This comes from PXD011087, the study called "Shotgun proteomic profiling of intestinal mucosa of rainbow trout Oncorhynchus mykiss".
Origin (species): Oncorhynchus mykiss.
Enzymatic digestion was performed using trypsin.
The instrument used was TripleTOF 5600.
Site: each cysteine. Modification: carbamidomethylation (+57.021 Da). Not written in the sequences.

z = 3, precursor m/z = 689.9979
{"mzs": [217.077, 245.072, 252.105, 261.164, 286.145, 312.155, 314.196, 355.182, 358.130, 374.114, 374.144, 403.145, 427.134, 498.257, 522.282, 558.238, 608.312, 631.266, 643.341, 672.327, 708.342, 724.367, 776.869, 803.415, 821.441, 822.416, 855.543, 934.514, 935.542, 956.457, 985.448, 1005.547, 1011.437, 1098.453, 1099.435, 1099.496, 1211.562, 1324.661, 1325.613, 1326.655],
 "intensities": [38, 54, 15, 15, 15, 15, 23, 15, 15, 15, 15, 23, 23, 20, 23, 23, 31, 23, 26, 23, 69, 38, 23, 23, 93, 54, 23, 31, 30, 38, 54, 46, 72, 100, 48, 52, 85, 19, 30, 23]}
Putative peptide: VGGSSQDIILSGDDEEYKR
Conf.: probable
Alternatives: n/a
Modifications: none
Formula: C86H138N24O35
Calculated mass: 2066.9756 Da
Backbone bonds with an ion: 8 of 18
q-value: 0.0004
Species: Oncorhynchus mykiss
Precursor neutral mass: 2066.972 Da
Residues the ladder does not order: V1-G2, G3-Q6, G12-D14, E15-R19
Annotation: 631.266 (b7); 724.367 (y5); 776.869 (y13²⁺); 956.457 (y17²⁺); 1011.437 (y8); 1098.453 (y9); 1211.562 (y10); 1324.661 (y11)